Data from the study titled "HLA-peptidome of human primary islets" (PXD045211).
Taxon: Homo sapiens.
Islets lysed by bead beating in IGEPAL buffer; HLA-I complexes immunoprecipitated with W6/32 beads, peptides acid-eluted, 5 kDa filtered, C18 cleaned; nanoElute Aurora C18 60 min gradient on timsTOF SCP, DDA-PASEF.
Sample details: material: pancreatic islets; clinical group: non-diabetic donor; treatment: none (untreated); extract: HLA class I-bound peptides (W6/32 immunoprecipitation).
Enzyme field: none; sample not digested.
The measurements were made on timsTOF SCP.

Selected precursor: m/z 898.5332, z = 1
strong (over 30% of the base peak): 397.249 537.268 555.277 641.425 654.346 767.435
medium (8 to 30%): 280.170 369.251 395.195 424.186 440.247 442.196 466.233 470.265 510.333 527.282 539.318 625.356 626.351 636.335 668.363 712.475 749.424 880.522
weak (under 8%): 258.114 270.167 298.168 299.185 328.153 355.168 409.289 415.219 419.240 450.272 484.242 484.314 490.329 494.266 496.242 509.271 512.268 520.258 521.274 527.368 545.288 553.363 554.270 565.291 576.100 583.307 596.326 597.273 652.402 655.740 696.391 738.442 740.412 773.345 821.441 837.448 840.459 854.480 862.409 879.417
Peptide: DAAPSLVLI
How sure: 99%
Modified residues: none
Molecular formula: C41H71N9O13
Theoretical neutral mass: 897.5171 Da
Error: +9.8 ppm
Intensity explained: 65%
Cleavages seen: 7 of 8
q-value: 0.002
Measured neutral mass: 897.526 Da
Order taken from the database: D1-A2
Annotated peaks: 641.425 -> y(6); 712.475 -> y(7); 258.114 -> b(3); 355.168 -> b(4); 442.196 -> b(5); 555.277 -> b(6); 654.346 -> b(7); 767.435 -> b(8); 424.186 -> b(5)-H2O; 537.268 -> b(6)-H2O; 636.335 -> b(7)-H2O; 749.424 -> b(8)-H2O; 527.282 -> a(6); 626.351 -> a(7); 880.522 -> precursor-H2O; 397.249 -> PSLV internal; 510.333 -> PSLVL internal